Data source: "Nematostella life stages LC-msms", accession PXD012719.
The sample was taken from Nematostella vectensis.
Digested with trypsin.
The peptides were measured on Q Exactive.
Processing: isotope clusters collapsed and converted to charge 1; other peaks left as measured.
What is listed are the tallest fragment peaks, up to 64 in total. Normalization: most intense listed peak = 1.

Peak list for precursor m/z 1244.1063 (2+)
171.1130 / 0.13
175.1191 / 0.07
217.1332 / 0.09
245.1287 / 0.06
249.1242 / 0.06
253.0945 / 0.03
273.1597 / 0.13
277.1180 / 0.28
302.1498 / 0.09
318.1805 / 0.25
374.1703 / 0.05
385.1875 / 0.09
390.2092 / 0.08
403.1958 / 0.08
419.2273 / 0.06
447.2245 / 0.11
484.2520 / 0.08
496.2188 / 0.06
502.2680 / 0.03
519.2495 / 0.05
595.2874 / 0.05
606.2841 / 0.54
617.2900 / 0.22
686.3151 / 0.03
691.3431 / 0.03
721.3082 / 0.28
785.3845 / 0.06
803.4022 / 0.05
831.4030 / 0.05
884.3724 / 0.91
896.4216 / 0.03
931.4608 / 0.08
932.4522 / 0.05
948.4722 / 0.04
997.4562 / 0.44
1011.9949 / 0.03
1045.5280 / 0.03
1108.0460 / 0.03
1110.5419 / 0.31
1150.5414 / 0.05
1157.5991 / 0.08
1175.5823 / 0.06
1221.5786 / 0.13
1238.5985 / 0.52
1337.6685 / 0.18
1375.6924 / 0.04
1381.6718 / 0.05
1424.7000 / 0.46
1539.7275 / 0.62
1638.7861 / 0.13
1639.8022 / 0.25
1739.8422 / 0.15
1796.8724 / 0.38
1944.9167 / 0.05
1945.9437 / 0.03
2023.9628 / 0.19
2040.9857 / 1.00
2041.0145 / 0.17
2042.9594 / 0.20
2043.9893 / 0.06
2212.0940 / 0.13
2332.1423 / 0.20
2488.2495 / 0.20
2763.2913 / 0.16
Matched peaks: y1 +R = 175.1191, y3 +TN = 390.2092, y4 +E = 519.2495, y5 +S = 606.2841, y6 +D = 721.3082, y7 +Y = 884.3724, y8 +I = 997.4562, y9 +L = 1110.5419, y10 +Q = 1238.5985, y11 +V = 1337.6685, y12 +S = 1424.7000, y13 +D = 1539.7275, y14 +V = 1638.7861, y15 +T = 1739.8422, y16 +G = 1796.8724, y18 +PF = 2040.9857, b2 +AV = 171.1130, b3 +F = 318.1805, b4 +E = 447.2245, b6 +PF = 691.3431, b11 = 1150.5414, y10-17 = 1221.5786, y18-17 = 2023.9628, y18-18^2 = 1011.9949, b8-18 = 831.4030, a4 = 419.2273, internal-PF-28 = 217.1332, internal-PF = 245.1287, internal-FE-28 = 249.1242, internal-FE = 277.1180, internal-PFG = 302.1498, internal-FEP = 374.1703, internal-PFGT = 403.1958, internal-PFGTV = 502.2680, internal-PFGTVD = 617.2900, y14 13C = 1639.8022
Ranking:
* AVFEPFGTVDSVQLIYDSETNR: very strong, 99%
Calculated monoisotopic mass: 2486.1965 Da | Bond coverage: 18 of 21 | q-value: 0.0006 | Source protein: RRM domain-containing protein (NEMVEDRAFT_v1g216000, A7SQW0) | Position in protein: 233-254 | Measured neutral mass: 2486.198 Da | Residues whose order the peaks leave open: A1-V2, P5-F6, T20-N21